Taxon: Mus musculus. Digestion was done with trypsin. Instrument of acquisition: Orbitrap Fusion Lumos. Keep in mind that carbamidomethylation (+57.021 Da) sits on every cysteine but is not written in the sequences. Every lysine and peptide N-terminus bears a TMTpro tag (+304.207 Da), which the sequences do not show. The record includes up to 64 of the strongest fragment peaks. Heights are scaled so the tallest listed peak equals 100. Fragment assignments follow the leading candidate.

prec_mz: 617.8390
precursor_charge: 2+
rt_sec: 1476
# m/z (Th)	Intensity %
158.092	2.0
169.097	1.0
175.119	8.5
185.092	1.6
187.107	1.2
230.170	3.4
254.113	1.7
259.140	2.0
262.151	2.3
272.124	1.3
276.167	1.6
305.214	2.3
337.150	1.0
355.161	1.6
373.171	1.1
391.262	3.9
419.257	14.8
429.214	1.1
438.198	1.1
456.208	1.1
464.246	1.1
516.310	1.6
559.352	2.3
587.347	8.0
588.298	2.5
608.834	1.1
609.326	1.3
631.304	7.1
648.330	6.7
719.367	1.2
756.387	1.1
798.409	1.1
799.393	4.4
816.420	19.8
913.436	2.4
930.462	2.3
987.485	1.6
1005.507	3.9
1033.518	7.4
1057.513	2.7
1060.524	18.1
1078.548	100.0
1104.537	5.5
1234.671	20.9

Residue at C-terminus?
It is arginine (R).

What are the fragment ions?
{"158.092": "y1-NH3", "175.119": "y1", "254.113": "internal PSS-H2O", "259.140": "y2-NH3", "272.124": "internal PSS", "276.167": "y2", "305.214": "intact tag", "373.171": "internal PSST", "391.262": "a1", "419.257": "b1", "464.246": "y4", "516.310": "b2", "559.352": "a3", "587.347": "b3", "608.834": "parent-H2O 2+", "609.326": "parent-NH3 2+", "631.304": "y6-NH3", "648.330": "y6", "719.367": "y7", "798.409": "y8-H2O", "799.393": "y8-NH3", "816.420": "y8", "1234.671": "parent"}

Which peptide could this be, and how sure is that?
1. NPAPSSTTR | confident

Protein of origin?
Tumor necrosis factor receptor superfamily member 1A (Tnfrsf1a, P25118), residues 443 to 451.

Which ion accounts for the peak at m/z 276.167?
The peak at m/z 276.167 is y2: the last 2 residues (TR), charge 1+.